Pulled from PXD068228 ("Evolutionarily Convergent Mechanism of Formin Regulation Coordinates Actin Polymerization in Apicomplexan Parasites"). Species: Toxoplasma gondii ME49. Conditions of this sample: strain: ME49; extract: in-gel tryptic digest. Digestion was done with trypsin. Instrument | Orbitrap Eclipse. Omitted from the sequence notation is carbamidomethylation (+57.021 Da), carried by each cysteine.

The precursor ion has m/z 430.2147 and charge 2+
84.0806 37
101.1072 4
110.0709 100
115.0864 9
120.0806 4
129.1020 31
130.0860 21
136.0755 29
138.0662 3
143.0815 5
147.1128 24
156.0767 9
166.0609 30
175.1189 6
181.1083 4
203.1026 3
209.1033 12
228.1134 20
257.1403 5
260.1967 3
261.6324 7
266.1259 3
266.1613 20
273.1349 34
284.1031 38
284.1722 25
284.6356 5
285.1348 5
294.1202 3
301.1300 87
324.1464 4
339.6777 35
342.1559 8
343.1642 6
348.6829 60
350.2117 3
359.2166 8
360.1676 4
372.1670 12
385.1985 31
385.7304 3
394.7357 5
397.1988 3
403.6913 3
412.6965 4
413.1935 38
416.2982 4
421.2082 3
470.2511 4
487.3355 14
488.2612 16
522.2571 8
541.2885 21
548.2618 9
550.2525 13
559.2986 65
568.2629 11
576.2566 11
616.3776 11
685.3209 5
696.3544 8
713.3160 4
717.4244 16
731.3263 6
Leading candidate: YHAGFHK, confident, 99%
Modified residues: none
Mass error: +1.4 ppm
Explained intensity: 66%
Bond coverage: 5 of 6
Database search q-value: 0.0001
Species: Toxoplasma gondii
Residues whose order the peaks leave open: G4-F5
Interpreted peaks:
- immonium K-NH3, 84.0806
- immonium K, 101.1072
- immonium H, 110.0709
- immonium F, 120.0806
- y1-H2O, 129.1020
- y1-NH3, 130.0860
- immonium Y, 136.0755
- y1, 147.1128
- HA-CO internal, 181.1083
- HA internal, 209.1033
- FH-CO internal, 257.1403
- HAG internal, 266.1259
- y2-H2O, 266.1613
- a2, 273.1349
- y2, 284.1722
- FH internal, 285.1348
- b2, 301.1300
- GFH internal, 342.1559
- y6(2+), 348.6829
- b3, 372.1670
- HAGF internal, 413.1935
- parent-H2O(2+), 421.2082
- y4-H2O, 470.2511
- y4, 488.2612
- a5, 548.2618
- y5, 559.2986
- b5, 576.2566
- a6, 685.3209
- y6, 696.3544
- b6, 713.3160